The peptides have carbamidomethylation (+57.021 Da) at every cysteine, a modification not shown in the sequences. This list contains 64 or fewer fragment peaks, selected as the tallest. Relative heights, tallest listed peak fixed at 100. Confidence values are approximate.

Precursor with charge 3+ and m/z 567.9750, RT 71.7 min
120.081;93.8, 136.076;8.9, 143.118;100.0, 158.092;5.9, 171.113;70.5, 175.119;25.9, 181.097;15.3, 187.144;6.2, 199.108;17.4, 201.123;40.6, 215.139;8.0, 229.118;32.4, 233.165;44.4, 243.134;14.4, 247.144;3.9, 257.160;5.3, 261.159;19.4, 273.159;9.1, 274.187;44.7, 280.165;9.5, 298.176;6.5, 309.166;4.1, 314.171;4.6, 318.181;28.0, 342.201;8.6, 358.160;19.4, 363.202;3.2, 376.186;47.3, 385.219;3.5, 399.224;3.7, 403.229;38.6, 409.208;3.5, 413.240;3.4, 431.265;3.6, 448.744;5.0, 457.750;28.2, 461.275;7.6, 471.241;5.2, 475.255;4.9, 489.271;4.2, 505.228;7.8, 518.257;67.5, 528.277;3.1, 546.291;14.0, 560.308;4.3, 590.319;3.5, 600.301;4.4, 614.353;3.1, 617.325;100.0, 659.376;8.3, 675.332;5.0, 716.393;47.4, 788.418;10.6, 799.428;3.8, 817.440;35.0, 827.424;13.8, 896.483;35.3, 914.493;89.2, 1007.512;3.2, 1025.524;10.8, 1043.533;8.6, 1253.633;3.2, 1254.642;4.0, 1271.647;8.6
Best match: ALFVDLEPSVIDEVR 0.60 or ALFVDLEPSIVDEVR 0.35
Ions assigned (top candidate): 120.081 imm. F; 158.092 y1-NH3; 175.119 y1; 201.123 internal-DL-CO; 215.139 internal-LE-CO; 229.118 internal-DL; 233.165 internal-LF-CO; 243.134 internal-LE; 247.144 internal-FV; 257.160 y2-NH3; 261.159 internal-LF; 274.187 y2; 358.160 internal-DLE; 385.219 y3-H2O; 403.229 y3; 431.265 b4; 448.744 y8-H2O++; 457.750 y8++; 475.255 internal-LFVD; 518.257 y4; 528.277 b5-H2O; 546.291 b5; 659.376 b6; 788.418 b7; 799.428 y7-H2O; 817.440 y7; 896.483 y8-H2O; 914.493 y8; 1025.524 y9-H2O; 1043.533 y9; 1253.633 y11-H2O; 1254.642 y11-H2O isotope; 1271.647 y11

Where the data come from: Enzyme: trypsin. What were the spectra measured on? Q Exactive HF.